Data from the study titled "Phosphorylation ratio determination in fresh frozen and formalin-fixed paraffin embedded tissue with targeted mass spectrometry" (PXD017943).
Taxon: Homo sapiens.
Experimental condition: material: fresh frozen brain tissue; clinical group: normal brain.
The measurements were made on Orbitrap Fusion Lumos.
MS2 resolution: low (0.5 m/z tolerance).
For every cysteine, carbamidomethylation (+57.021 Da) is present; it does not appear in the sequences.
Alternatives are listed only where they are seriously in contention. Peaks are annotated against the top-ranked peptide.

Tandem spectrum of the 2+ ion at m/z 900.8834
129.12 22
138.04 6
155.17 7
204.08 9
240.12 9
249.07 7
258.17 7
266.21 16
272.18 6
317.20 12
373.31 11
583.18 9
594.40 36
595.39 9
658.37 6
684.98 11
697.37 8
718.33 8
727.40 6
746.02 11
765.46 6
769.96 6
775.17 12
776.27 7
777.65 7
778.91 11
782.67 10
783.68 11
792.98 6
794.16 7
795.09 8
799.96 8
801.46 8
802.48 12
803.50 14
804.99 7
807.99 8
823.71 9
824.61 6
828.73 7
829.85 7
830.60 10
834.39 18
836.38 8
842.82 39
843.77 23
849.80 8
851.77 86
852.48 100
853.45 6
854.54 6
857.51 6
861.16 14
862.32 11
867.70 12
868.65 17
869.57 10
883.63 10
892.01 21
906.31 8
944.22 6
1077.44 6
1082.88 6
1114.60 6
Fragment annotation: -
Leading candidate: unknown
Observed mass: 1799.752 Da